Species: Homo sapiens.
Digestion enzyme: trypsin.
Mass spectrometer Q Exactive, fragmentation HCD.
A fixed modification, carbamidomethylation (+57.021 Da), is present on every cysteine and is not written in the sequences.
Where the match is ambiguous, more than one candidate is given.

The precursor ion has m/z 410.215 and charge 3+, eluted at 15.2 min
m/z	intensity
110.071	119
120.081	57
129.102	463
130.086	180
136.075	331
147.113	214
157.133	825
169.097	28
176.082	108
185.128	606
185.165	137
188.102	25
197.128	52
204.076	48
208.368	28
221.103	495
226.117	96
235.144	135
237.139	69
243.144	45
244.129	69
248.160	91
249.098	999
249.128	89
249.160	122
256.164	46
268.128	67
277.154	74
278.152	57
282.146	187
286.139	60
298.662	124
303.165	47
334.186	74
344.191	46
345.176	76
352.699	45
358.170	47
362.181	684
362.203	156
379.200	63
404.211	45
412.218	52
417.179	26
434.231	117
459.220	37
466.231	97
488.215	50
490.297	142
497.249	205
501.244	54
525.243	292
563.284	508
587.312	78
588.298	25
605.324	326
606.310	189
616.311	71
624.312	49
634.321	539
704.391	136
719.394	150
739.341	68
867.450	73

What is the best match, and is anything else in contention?
[Gln->pyro-Glu]-QHLYVDKNTK (confident, 99%)

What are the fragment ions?
* 110.071 = imm. H
* 129.102 = y1-H2O
* 130.086 = y1-NH3
* 136.075 = imm. Y
* 147.113 = y1
* 221.103 = a2
* 237.139 = y4-NH3++
* 243.144 = int. KN
* 244.129 = int. DK
* 248.160 = y2
* 249.098 = b2
* 249.160 = int. LY-CO
* 277.154 = int. LY
* 303.165 = y5++
* 334.186 = a3
* 344.191 = y3-H2O
* 345.176 = y3-NH3
* 352.699 = y6++
* 358.170 = int. DKN
* 362.181 = b3
* 362.203 = y3
* 404.211 = p-H2O+++
* 434.231 = y7++
* 459.220 = int. DKNT
* 490.297 = y4
* 497.249 = a4
* 525.243 = b4
* 587.312 = y5-H2O
* 588.298 = y5-NH3
* 605.324 = y5
* 624.312 = b5
* 704.391 = y6
* 739.341 = b6

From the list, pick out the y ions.
y1, y2, y3, y4, y5, y6 and y7.

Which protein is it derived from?
Succinate--CoA ligase [ADP/GDP-forming] subunit alpha, mitochondrial (SUCLG1, P53597), residues 48 to 57.

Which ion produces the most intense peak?
m/z 249.098 = b2; the first 2 residues (QH), charge 1+.

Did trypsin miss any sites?
The count is 1, after K7.